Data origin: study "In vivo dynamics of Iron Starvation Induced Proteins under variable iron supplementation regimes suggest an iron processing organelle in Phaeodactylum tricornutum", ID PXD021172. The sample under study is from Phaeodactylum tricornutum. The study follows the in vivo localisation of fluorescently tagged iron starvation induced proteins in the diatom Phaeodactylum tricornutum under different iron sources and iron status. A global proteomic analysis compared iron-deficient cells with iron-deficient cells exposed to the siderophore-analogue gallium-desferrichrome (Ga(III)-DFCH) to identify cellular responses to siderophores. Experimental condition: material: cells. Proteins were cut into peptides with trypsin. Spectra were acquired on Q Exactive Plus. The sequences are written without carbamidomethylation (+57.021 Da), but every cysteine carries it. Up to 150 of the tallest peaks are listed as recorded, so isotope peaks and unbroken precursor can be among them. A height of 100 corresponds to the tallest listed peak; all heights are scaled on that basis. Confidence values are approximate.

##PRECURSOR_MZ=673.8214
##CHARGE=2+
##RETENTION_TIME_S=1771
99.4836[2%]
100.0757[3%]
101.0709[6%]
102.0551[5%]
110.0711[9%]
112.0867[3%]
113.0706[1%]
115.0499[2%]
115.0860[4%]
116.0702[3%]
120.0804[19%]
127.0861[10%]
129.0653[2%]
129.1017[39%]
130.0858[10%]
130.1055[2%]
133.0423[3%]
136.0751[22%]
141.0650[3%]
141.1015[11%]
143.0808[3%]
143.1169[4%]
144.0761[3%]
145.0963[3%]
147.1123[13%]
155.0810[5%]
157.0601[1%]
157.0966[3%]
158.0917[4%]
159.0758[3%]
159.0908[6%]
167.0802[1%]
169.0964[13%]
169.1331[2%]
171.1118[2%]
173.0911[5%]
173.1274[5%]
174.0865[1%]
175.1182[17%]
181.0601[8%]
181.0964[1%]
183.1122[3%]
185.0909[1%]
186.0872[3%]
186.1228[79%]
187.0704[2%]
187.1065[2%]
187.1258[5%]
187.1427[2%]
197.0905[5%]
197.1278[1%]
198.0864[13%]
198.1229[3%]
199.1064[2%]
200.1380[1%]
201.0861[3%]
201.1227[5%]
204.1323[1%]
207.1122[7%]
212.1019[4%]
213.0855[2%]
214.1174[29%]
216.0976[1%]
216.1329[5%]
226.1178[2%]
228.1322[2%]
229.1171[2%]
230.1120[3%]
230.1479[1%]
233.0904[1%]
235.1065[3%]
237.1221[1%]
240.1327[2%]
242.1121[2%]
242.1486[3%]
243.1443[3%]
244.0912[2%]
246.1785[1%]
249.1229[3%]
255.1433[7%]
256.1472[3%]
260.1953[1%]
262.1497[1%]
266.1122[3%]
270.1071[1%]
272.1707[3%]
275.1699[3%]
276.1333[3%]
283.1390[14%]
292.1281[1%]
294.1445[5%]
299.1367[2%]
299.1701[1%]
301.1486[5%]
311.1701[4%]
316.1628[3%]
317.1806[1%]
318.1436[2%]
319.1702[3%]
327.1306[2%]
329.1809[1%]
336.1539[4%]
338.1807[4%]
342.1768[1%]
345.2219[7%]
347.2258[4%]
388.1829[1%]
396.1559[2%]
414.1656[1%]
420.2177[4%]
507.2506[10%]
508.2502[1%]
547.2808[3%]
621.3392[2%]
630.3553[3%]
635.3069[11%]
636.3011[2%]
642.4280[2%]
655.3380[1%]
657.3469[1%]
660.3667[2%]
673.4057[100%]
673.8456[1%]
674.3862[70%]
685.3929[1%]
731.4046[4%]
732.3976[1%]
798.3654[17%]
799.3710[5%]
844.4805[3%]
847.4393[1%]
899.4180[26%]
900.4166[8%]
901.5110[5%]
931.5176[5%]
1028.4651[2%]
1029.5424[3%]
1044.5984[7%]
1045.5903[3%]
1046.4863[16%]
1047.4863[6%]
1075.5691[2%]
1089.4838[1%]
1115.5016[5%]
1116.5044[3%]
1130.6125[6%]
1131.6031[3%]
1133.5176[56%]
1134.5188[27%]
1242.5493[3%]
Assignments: 186.12 = a2, 1133.52 = y10, 214.12 = b2, 1134.52 = y10 iso1, 899.42 = y8, 136.08 = Imm-Y, 120.08 = Imm-F, 798.37 = y7, 175.12 = y1, 1046.49 = y9, 283.14 = b3-H2O, 198.09 = internal-QS-H2O, 169.10 = internal-VS-H2O, 635.31 = y6, 507.25 = y5, 900.42 = y8 iso1, 207.11 = internal-SF-CO, 101.07 = Imm-Q, 1047.49 = y9 iso1, 799.37 = y7 iso1, 197.09 = b2-NH3, 301.15 = b3, 187.13 = a2 iso1, 1115.50 = y10-H2O, 336.15 = internal-SFT, 420.22 = y4, 158.09 = y1-NH3, 159.08 = internal-TG, 319.17 = y3, 141.07 = internal-TG-H2O, 235.11 = internal-SF, 249.12 = internal-FT, 112.09 = Imm-R-NH3, 1116.50 = y10-H2O iso1, 187.11 = internal-VS, 1028.47 = b9, 318.14 = internal-SFT-H2O, 508.25 = y5 iso1, 292.13 = internal-YQ, 216.10 = internal-QS, 262.15 = y2
Call: NVSFTYQSTGSR, 0.99
Calculated mass: 1345.6262 Da; Error: +1.5 ppm; Protein: Uncharacterized protein (PTTT1_LOCUS4792, A0A8J9RZY5); Neutral mass: 1345.628 Da